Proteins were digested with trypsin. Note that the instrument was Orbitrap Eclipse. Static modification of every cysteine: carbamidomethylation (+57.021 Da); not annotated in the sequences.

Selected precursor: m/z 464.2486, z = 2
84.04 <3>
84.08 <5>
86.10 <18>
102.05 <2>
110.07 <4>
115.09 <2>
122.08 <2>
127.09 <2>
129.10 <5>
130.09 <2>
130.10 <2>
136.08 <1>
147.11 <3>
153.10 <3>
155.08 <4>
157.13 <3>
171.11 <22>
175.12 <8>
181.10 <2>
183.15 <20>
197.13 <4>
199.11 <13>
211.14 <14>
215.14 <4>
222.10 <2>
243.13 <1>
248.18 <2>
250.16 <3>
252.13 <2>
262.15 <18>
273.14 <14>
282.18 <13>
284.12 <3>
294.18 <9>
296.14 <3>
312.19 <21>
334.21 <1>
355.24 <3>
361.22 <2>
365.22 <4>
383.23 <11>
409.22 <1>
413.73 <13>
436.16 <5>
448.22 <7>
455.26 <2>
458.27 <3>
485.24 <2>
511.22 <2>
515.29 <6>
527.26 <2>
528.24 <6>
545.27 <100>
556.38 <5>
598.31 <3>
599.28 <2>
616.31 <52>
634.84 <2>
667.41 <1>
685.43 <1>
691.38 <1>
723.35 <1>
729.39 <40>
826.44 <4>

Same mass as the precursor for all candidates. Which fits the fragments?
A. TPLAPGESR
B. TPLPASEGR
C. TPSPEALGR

TPLAPGESR (A).

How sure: 99%
Fragment annotation: imm. E-H2O at 84.04; imm. L/I at 86.10; imm. E at 102.05; int. PG-CO at 127.09; int. PG at 155.08; a2 at 171.11; y1 at 175.12; b2-H2O at 181.10; int. PL-CO at 183.15; b2 at 199.11; int. PL at 211.14; y2 at 262.15; y5^2 at 273.14; int. PLA at 282.18; int. PGE at 284.12; b3-H2O at 294.18; b3 at 312.19; a4 at 355.24; b4-H2O at 365.22; b4 at 383.23; y8^2 at 413.73; y4 at 448.22; y5-H2O at 527.26; y5-NH3 at 528.24; y5 at 545.27; y6-NH3 at 599.28; y6 at 616.31; y7 at 729.39; y8 at 826.44
Probable co-eluting peptide: SAHICSAM[Oxidation]GPSVR (3+, m/z 463.55): b3 at 296.14; y3 at 361.22; b4 at 409.22; y4 at 458.27; y5 at 515.29